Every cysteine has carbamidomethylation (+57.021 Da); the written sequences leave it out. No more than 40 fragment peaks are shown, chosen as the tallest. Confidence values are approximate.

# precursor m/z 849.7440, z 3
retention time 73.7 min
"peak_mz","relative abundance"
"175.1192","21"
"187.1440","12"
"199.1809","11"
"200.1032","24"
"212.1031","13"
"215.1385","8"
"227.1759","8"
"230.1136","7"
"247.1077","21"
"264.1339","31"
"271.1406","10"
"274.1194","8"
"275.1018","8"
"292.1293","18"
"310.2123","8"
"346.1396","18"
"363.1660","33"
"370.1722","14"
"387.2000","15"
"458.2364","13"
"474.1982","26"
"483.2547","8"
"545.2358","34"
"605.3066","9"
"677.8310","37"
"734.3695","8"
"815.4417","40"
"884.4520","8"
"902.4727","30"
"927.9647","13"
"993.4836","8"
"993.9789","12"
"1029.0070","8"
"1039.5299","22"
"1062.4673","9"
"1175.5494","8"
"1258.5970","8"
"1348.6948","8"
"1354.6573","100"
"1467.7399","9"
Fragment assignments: 175.1192 -> y1, 200.1032 -> internal AQ, 212.1031 -> internal AGT-H2O, 230.1136 -> internal AGT, 264.1339 -> a2, 271.1406 -> internal AQA, 274.1194 -> b2-H2O, 275.1018 -> b2-NH3, 292.1293 -> b2, 346.1396 -> b3-NH3, 363.1660 -> b3, 370.1722 -> y3-NH3, 387.2000 -> y3, 458.2364 -> y4, 474.1982 -> b4-NH3, 545.2358 -> b5-NH3, 605.3066 -> y5, 677.8310 -> y12 2+, 734.3695 -> y13 2+, 815.4417 -> y7, 884.4520 -> y17 2+, 902.4727 -> y8, 927.9647 -> y18 2+, 993.4836 -> y19 2+, 993.9789 -> y19 2+ isotope, 1029.0070 -> y20 2+, 1039.5299 -> y9, 1062.4673 -> b11-H2O, 1175.5494 -> b12-H2O, 1354.6573 -> y12, 1467.7399 -> y13
Proposed peptides:
#1 QYAQAMSAGTALPSMHSPLFAPDR [99%]
Modified residues: none; Error: +2.2 ppm; Matched intensity: 87%; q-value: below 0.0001; Source protein: M20 (Carboxypeptidase Ss1) subfamily protein (MXAN_5097, Q1D272); Order taken from the database: Q1-Y2, A8-A11, P13-M15, P18-L19, P22-D23

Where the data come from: Source organism: Myxococcus xanthus DK 1622. Sample conditions: strain: DK1622 derivative. The peptides result from digestion with trypsin. The instrument in this experiment was Q Exactive.